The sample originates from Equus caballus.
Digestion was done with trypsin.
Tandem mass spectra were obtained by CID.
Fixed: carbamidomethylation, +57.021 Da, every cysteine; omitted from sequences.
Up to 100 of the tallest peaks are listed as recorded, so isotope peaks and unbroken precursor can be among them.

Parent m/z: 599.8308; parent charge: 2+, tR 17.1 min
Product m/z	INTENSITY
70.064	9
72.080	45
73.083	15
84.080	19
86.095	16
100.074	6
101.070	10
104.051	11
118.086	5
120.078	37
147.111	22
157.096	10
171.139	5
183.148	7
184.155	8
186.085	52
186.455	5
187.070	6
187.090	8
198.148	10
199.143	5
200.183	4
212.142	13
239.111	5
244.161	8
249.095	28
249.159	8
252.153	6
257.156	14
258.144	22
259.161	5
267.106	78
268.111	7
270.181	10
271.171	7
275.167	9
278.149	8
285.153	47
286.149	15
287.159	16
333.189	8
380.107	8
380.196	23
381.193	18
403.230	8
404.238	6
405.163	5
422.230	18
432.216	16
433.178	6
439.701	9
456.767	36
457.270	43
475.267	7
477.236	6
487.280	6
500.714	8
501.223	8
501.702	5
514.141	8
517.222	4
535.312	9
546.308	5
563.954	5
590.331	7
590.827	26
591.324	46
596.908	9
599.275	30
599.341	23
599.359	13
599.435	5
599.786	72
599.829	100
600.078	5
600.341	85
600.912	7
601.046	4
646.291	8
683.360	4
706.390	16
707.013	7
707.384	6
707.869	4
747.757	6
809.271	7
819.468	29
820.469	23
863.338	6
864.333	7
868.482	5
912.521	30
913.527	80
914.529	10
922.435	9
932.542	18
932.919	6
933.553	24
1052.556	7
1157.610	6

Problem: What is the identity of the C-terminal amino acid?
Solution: K, that is, lysine.

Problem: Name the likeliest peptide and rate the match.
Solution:
1) EHIIGVFGAQK (firm)

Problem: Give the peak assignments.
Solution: 147.111 = y1, 275.167 = y2, 403.230 = y4, 706.390 = y7, 819.468 = y8, 932.542 = y9, 535.312 = y10(2+), 267.106 = b2, 380.196 = b3, 1052.556 = b10, 258.144 = y2-NH3, 249.095 = b2-H2O, 475.267 = b4-H2O, 239.111 = a2, 590.827 = p-H2O(2+), 591.324 = p-NH3(2+), 599.829 = p(2+), 270.181 = int(IGV), 72.080 = Imm-V, 84.080 = Imm-K-NH3, 86.095 = Imm-L/I, 101.070 = Imm-Q, 120.078 = Imm-F, 268.111 = b2+i, 820.469 = y8+i

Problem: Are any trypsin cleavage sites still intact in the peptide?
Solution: No missed cleavages.

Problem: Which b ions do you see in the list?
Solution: b2, b3 and b10.

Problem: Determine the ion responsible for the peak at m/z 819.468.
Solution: It is y8 at m/z 819.468: the last 8 residues (IGVFGAQK), charge 1+.

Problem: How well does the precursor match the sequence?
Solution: Taking 599.8326 as the calculated m/z, the error equals -3.0 ppm.